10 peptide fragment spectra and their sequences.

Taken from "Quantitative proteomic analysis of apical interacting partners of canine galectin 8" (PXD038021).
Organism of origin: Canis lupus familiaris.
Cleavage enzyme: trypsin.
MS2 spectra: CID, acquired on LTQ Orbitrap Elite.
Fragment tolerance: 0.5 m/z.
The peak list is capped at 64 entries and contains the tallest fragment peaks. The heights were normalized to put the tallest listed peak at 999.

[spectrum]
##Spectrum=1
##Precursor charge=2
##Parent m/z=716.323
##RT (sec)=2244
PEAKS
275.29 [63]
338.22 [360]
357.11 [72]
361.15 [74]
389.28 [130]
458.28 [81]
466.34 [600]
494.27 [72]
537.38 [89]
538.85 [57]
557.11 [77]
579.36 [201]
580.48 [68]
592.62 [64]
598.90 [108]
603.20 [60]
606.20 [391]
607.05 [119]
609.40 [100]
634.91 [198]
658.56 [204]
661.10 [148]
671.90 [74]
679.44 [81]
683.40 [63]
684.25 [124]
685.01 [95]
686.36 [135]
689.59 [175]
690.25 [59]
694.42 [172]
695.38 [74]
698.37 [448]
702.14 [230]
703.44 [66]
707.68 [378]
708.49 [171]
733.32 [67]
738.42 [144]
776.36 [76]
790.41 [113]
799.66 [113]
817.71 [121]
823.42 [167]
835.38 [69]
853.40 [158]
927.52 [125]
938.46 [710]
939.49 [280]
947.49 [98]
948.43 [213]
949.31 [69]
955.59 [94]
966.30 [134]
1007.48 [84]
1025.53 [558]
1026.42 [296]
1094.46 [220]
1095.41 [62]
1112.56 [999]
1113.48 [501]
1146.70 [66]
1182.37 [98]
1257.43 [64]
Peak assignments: y2 +YR at 338.22, y3 +Q at 466.34, y4 +I at 579.36, y5 +D at 694.42, y6 +E at 823.42, y7 +D at 938.46, y8 +S at 1025.53, y9 +S at 1112.56, y9 2+ at 557.11, y10 2+ +V at 606.20, y11 2+ +G at 634.91, b5 at 494.27, b6 +D at 609.40, b7 +E at 738.42, b8 +D at 853.40, b10 +IQ at 1094.46, y8-H2O at 1007.48, b4-H2O at 389.28, b8-H2O at 835.38, b9-H2O at 948.43, p-H2O 2+ at 707.68, y4 13C at 580.48, y5 13C at 695.38, y7 13C at 939.49, b9-H2O 13C at 949.31, y8 13C at 1026.42, b10 13C at 1095.41, y9 13C at 1113.48
Proposed peptides: {"YGVSSDEDIQYR": "99%"}

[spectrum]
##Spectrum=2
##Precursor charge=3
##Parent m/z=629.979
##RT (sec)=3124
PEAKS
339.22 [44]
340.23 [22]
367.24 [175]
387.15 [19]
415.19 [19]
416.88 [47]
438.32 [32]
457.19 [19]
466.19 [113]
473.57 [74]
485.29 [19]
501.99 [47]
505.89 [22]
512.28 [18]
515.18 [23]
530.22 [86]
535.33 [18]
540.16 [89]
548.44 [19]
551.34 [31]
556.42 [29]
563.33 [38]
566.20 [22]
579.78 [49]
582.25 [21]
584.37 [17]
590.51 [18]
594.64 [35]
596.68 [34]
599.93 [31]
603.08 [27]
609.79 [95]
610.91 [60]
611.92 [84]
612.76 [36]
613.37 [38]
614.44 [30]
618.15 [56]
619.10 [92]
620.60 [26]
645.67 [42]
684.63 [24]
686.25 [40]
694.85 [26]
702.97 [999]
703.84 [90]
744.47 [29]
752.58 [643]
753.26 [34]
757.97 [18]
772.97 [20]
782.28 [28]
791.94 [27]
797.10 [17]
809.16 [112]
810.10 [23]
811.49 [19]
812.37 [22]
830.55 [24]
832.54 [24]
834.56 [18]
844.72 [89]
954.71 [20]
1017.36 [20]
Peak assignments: y7 at 830.55, y10 2+ +VND at 579.78, y12 2+ +DM at 702.97, y13 2+ +V at 752.58, y14 2+ +L at 809.16, y15 2+ +A at 844.72, b4-H2O at 367.24, b5-H2O at 466.19, y9 2+ or b10 2+ at 530.22
Proposed peptides: {"EAALVDMVNDGVEDVRR": "99%"}

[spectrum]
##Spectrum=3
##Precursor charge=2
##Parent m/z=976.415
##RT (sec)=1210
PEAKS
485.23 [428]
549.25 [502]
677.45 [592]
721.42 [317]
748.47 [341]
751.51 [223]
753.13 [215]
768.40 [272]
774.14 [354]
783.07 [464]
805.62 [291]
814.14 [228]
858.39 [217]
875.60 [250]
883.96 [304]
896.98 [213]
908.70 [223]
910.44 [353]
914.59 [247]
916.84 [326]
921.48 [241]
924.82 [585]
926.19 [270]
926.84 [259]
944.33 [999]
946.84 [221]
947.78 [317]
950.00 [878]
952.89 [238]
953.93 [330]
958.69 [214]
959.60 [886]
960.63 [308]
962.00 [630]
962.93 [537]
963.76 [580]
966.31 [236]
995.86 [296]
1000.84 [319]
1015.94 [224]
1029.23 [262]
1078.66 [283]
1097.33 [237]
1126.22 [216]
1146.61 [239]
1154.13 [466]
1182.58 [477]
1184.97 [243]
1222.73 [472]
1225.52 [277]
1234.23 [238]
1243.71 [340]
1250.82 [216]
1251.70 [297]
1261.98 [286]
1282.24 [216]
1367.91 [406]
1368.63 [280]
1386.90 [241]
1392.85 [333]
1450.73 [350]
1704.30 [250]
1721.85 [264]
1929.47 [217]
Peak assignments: y5 at 549.25, y6 +Q at 677.45, y7 +A at 748.47, y10 +GSA at 963.76, y11 +D at 1078.66, y13 +GS at 1222.73, y17 at 1450.73, y19 2+ +GG at 783.07
Proposed peptides: {"EGGGSGGGGGGGSDGSAAQGLM(ox)GR": "90%"}

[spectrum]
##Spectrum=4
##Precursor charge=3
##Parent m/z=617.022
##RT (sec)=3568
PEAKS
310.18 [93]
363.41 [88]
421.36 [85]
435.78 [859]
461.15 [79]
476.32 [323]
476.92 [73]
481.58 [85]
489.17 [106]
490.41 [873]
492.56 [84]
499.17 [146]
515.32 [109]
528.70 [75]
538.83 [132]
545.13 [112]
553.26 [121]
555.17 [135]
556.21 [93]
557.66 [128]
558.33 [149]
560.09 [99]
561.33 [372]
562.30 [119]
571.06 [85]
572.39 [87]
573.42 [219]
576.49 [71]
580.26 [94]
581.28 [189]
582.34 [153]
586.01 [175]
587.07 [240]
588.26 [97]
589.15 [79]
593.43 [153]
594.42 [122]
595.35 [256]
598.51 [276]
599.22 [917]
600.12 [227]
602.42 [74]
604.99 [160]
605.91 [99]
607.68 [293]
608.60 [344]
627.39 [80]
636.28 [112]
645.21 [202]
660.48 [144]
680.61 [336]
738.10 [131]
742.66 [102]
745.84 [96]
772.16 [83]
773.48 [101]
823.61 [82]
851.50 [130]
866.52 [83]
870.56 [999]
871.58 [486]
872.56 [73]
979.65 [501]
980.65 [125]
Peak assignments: y5 at 561.33, y6 +V at 660.48, y7 +L at 773.48, y8 +P at 870.56, y8 2+ at 435.78, y9 2+ +I at 492.56, b9 at 866.52, b10 +I at 979.65, b11 2+ +P at 538.83, b12 2+ +L at 595.35, b13 2+ +V at 645.21, b14 2+ +A at 680.61, b15 2+ +D at 738.10, y4 or b10 2+ at 490.41, y5 13C at 562.30, y8 13C at 871.58, b10 13C at 980.65
Proposed peptides: {"KEGGLGPLNIPLVADVTR": "90%"}

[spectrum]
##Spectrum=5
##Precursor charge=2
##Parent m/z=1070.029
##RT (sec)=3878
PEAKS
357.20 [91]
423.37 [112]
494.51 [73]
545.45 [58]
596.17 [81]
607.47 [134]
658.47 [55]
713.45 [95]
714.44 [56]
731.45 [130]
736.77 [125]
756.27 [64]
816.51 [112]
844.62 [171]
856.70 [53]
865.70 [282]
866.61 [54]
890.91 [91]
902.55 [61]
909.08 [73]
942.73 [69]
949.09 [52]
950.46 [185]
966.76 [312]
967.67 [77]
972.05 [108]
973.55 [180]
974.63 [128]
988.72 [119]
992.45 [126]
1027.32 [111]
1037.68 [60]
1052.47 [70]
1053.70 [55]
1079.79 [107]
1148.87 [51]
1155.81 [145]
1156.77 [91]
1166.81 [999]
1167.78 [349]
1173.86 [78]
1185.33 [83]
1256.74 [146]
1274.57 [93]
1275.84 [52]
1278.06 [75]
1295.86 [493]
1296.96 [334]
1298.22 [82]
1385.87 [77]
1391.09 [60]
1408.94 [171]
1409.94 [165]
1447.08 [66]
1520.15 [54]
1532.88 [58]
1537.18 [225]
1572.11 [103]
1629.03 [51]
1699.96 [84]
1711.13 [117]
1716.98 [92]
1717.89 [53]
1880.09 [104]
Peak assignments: y3 +YLK at 423.37, y4 +A at 494.51, y5 +L at 607.47, y6 +E at 736.77, y7 +E at 865.70, y8 +T at 966.76, y9 +L at 1079.79, y14 at 1711.13, b10 at 1173.86, b11 +T at 1274.57, b13 +EE at 1532.88, b15 +LA at 1716.98, b16 +Y at 1880.09, b10-H2O at 1155.81, b11-H2O at 1256.74, b12-H2O at 1385.87, b14-NH3 at 1629.03, b15-NH3 at 1699.96, y7 13C at 866.61, y8 13C at 967.67, b15 13C at 1717.89
Proposed peptides: {"ADLEM(ox)QIENLTEELAYLK": "99%"}

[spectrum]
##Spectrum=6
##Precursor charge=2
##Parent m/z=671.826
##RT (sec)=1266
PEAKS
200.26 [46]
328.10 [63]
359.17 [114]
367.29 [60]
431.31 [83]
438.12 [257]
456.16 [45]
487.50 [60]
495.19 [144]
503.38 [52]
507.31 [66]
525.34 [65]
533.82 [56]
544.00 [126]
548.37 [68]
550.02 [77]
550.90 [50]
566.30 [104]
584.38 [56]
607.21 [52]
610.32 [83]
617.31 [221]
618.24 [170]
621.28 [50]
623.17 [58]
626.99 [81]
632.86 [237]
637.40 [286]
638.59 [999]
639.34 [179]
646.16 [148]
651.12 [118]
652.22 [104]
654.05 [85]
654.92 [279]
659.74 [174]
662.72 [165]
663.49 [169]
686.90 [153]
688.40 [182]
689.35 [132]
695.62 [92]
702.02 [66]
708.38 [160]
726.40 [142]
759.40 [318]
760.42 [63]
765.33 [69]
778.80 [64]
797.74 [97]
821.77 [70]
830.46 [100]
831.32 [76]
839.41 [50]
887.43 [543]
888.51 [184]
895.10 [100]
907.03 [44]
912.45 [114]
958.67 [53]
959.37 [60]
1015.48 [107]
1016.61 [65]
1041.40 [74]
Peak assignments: y5 at 431.31, y7 +GE at 617.31, y8 +A at 688.40, y9 +A at 759.40, y10 +A at 830.46, y11 +G at 887.43, y13 +GA at 1015.48, y14 2+ +A at 544.00, b3 +AGA at 200.26, b5 +GA at 328.10, b7 +GA at 456.16, b9 +GA at 584.38, b11 +AA at 726.40, b13 +GE at 912.45, b6-H2O at 367.29, b8-H2O at 495.19, b9-H2O at 566.30, b10-H2O at 637.40, b11-H2O at 708.38, b12-H2O at 765.33, p-H2O 2+ at 662.72, y9 13C at 760.42, y11 13C at 888.51, y13 13C at 1016.61
Proposed peptides: {"AGAGAGAGAAAGEAGGAR": "99%"}

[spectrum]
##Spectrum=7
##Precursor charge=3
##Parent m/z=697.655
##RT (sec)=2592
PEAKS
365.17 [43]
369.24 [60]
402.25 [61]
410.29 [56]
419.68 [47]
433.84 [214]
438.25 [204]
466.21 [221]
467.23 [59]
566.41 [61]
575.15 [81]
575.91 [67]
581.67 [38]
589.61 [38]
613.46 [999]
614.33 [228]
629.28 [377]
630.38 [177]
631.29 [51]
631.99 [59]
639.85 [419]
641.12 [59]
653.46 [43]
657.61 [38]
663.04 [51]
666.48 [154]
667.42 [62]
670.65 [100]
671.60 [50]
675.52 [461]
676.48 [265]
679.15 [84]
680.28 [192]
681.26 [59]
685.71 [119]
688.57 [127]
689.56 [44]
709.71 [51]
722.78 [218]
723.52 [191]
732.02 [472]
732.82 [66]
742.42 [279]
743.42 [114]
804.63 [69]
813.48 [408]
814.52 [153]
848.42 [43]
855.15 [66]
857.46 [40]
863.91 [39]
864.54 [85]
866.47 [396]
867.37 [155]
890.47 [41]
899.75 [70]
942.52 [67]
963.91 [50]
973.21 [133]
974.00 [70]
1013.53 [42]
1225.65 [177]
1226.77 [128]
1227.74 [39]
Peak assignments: y3 +AM(ox)K at 365.17, y4 +T at 466.21, y5 +Y at 629.28, y6 +L at 742.42, y7 +A at 813.48, y8 +E at 942.52, y9 +A at 1013.53, y11 +PD at 1225.65, y11 2+ at 613.46, b7 2+ at 369.24, b8 +E at 866.47, b8 2+ at 433.84, b11 2+ +PDA at 575.15, b12 2+ +E at 639.85, b13 2+ +A at 675.52, b14 2+ +L at 732.02, b16 2+ +YT at 863.91, b18 2+ +AM(ox) at 973.21, b13-H2O 2+ at 666.48, b14-H2O 2+ at 722.78, b17-H2O 2+ at 890.47, y4 13C at 467.23, y5 13C at 630.38, y6 13C at 743.42, y7 13C at 814.52, b8 13C at 867.37, y11 13C at 1226.77
Proposed peptides: {"GSPHFNPEPDAEALYTAM(ox)K": "99%"}

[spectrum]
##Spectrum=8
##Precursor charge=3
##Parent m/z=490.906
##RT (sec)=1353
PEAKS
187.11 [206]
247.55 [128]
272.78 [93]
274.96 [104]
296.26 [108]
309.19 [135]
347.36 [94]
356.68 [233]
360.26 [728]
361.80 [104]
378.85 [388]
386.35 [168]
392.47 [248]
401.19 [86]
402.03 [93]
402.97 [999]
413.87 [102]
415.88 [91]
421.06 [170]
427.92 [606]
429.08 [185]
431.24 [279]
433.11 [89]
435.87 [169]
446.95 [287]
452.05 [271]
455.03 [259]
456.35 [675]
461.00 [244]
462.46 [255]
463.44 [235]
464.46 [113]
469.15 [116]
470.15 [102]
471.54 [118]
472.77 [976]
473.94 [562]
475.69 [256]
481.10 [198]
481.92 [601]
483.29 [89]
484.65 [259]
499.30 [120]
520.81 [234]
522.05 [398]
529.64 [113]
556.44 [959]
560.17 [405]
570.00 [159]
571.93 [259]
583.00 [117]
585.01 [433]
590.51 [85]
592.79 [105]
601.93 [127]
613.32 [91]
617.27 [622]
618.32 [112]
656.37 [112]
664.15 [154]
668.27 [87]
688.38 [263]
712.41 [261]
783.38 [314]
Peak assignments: y4 at 360.26, y5 +A at 431.24, y6 +E at 560.17, y7 +G at 617.27, y8 +A at 688.38, y10 2+ +AA at 415.88, b11 at 712.41, b11 2+ at 356.68, b12 +A at 783.38, b12 2+ at 392.47, b13 2+ +A at 427.92, b14 2+ +G at 456.35, b15 2+ +E at 520.81, b16 2+ +A at 556.44, b17 2+ +G at 585.01, b18 2+ +G at 613.32, y7 13C at 618.32
Proposed peptides: {"AGAGAGAGAGAAAGEAGGAR": "90%"}

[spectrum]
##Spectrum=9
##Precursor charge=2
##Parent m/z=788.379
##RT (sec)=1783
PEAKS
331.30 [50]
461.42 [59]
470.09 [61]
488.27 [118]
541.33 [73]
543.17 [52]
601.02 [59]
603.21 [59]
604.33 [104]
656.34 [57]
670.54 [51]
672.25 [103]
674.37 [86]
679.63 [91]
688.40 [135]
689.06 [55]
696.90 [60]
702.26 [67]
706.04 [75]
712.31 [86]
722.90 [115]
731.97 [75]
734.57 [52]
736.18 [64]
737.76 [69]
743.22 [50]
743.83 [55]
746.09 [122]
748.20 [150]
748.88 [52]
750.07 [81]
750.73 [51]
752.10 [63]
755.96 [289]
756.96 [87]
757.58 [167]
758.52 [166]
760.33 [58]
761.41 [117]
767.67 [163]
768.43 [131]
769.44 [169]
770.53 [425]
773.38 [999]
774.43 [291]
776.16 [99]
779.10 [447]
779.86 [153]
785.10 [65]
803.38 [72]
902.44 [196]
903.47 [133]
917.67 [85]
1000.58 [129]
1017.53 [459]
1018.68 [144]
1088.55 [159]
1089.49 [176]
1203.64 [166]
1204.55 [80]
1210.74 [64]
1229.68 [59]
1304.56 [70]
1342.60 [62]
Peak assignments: y4 at 461.42, y7 +PNT at 773.38, y8 +E at 902.44, y9 +D at 1017.53, y10 +A at 1088.55, y11 +D at 1203.64, y12 +T at 1304.56, y13 2+ +A at 688.40, y14 2+ +S at 731.97, b5 at 488.27, b7 +AD at 674.37, b8 +E at 803.38, b13 at 1342.60, y3-NH3 at 331.30, y9-NH3 at 1000.58, y14-H2O 2+ at 722.90, b6-H2O at 541.33, b7-H2O at 656.34, p-H2O 2+ at 779.10, y7 13C at 774.43, y8 13C at 903.47, y9 13C at 1018.68, y11 13C at 1204.55
Proposed peptides: {"ISATDADEPNTLNSK": "99%"}

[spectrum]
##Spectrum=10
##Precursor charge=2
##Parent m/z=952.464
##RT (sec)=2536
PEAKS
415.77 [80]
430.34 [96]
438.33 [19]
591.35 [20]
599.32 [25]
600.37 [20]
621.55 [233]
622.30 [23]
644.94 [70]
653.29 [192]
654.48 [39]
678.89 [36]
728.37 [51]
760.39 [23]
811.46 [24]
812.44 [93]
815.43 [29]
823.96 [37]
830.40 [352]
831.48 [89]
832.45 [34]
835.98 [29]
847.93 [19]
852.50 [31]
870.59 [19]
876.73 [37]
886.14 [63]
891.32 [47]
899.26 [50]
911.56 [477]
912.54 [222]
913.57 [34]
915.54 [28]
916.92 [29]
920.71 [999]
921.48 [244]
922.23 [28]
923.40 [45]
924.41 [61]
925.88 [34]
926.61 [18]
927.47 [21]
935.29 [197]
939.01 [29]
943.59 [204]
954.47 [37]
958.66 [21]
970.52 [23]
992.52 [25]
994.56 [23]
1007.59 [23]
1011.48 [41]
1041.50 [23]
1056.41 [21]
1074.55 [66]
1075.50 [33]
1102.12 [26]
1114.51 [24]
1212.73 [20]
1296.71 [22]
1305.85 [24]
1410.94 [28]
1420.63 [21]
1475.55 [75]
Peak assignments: y3 +VRR at 430.34, y7 at 830.40, y11 at 1305.85, y11 2+ at 653.29, y12 +D at 1420.63, y13 2+ +V at 760.39, y15 2+ +AL at 852.50, b6 at 599.32, b10 at 1074.55, y7-H2O at 812.44, y8-H2O at 927.47, y9-H2O at 1041.50, b7-H2O at 728.37, b10-H2O at 1056.41, b11-NH3 at 1114.51, b12-H2O at 1212.73, p-H2O 2+ at 943.59, y7 13C at 831.48, b10 13C at 1075.50
Proposed peptides: {"EAALVDM(ox)VNDGVEDVRR": "90%"}